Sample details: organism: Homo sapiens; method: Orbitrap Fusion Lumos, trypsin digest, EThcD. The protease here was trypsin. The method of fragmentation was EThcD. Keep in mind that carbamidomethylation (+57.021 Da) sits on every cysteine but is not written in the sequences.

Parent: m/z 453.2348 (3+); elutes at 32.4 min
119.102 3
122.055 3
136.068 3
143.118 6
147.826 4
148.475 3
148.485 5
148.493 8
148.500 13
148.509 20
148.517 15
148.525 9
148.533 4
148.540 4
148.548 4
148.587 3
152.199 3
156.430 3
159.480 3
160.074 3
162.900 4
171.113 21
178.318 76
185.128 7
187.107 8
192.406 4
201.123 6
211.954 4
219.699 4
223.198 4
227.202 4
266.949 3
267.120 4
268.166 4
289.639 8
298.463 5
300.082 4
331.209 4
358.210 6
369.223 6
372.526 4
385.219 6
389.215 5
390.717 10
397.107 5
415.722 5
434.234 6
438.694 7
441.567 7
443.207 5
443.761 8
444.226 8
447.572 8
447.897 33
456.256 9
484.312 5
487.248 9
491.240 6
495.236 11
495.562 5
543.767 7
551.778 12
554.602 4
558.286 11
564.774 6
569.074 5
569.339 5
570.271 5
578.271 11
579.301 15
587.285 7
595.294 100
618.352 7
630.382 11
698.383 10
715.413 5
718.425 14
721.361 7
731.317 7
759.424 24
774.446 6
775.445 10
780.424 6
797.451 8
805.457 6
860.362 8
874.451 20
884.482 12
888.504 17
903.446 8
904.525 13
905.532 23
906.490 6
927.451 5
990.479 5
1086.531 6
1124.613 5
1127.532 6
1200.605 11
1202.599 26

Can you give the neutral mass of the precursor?
The value is 1356.683 Da, the product of (m/z − 1.00728) and 3.

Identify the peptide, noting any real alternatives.
LTHSLEVSCVGR (99%)

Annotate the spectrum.
y3 at 331.21; y4 at 491.24; y5 at 578.27; y5++ at 289.64; z8 at 903.45; z9 at 990.48; z10 at 1127.53; b7 at 780.42; b7++ at 390.72; b8++ at 434.23; c3 at 369.22; c4 at 456.26; c5 at 569.34; c6 at 698.38; c7 at 797.45; c8 at 884.48; c11 at 1200.61; y9-NH3++ at 495.24

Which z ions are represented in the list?
z8, z9 and z10.

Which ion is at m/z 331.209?
Peak m/z 331.209 -> y3: the last 3 residues (VGR), charge 1+.

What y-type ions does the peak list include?
y3, y4 and y5.